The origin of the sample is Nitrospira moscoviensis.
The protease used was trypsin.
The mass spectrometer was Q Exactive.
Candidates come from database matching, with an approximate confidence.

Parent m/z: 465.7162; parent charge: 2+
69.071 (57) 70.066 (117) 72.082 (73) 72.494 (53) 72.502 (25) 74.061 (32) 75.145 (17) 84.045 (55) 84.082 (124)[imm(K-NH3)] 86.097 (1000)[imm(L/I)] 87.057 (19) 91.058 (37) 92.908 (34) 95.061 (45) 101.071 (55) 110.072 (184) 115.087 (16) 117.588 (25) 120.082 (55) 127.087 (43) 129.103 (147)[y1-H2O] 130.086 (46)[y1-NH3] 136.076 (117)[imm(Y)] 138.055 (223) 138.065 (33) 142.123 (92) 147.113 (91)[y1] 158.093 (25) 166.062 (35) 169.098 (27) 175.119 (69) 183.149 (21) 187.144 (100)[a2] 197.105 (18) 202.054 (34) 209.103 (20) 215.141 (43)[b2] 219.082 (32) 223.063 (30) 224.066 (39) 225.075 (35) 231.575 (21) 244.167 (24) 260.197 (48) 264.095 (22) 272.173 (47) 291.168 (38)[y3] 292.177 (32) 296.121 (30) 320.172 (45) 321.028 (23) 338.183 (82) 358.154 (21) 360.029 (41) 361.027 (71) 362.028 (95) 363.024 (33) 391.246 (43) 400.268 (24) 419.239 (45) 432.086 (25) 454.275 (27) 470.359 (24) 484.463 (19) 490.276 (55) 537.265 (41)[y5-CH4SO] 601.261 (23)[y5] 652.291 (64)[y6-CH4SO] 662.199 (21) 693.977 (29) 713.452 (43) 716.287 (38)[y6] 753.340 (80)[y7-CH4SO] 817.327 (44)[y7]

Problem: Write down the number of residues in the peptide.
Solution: The peptide is 8 residues long.

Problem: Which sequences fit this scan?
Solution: ITDM[Oxidation]YGSK
Confidence: 99%